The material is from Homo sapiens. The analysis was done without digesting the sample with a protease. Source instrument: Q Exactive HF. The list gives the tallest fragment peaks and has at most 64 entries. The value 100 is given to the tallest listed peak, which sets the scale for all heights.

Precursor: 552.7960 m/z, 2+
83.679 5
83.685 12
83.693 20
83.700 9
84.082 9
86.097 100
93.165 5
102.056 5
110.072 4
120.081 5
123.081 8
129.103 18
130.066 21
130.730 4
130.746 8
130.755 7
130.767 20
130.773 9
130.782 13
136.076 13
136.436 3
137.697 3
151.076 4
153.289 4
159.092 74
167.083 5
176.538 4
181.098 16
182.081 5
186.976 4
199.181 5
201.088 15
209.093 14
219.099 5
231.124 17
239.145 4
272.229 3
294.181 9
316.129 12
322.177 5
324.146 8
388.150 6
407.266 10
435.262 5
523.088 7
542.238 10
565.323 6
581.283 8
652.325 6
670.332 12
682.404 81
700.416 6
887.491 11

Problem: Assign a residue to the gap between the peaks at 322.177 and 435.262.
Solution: Measured gap 113.085 versus residue mass 113.084: a match to leucine or isoleucine (L/I).

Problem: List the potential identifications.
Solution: [-17.0265]-QPLLKHWEA, 99%

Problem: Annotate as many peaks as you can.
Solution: 86.097 = imm. L/I | 682.404 = b6-H2O | 159.092 = imm. W | 181.098 = a2 | 201.088 = y2-H2O | 209.093 = b2 | 316.129 = int WE | 670.332 = y5 | 542.238 = y4 | 407.266 = a4 | 294.181 = a3 | 84.082 = imm. K-NH3 | 324.146 = int HW | 581.283 = int KHWE | 565.323 = int LKHW | 700.416 = b6 | 652.325 = y5-H2O | 435.262 = b4 | 219.099 = y2 | 102.056 = imm. E | 322.177 = b3 | 110.072 = imm. H

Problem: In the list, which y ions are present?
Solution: y2, y4 and y5.